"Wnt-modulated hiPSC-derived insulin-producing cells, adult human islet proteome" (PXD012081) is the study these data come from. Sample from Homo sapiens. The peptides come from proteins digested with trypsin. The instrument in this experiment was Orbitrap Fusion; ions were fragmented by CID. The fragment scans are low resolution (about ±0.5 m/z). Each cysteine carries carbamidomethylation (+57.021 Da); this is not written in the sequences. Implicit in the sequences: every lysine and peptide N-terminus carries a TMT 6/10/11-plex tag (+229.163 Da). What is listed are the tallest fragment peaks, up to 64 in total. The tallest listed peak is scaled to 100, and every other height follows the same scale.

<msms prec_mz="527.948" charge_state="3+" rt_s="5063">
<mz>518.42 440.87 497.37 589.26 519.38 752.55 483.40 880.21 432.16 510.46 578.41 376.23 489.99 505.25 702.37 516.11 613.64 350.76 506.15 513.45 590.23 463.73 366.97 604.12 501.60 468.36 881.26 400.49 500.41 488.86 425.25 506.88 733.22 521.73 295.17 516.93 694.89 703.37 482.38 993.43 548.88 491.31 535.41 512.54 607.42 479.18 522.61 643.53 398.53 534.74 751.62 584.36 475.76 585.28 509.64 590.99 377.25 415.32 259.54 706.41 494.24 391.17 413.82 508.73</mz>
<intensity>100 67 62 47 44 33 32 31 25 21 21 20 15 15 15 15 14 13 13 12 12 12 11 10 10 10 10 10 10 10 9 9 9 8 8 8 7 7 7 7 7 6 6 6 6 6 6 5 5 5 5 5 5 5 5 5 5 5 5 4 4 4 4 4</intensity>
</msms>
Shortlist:
  FLNEM(ox)IAPVM(ox)R [almost certain]
Calculated mass: 1580.8258 Da
Share of listed intensity explained: 49%
Bond coverage: 5 of 10
Protein match: Prenylcysteine oxidase 1 (PCYOX1, Q9UHG3)
Protein's organism: Homo sapiens
Residues whose order the peaks leave open: F1-N3, P8-R11
Annotation: y4++ 259.54, y5++ 295.17, y7++ 425.25, b5++ 440.87, y8++ or b2 489.99, b6++ 497.37, y4 518.42, y4 isotope 519.38, y5 589.26, y5 isotope 590.23, b3 604.12, y6 702.37, y6 isotope 703.37, b4 733.22, b5 880.21, b5 isotope 881.26, b6 993.43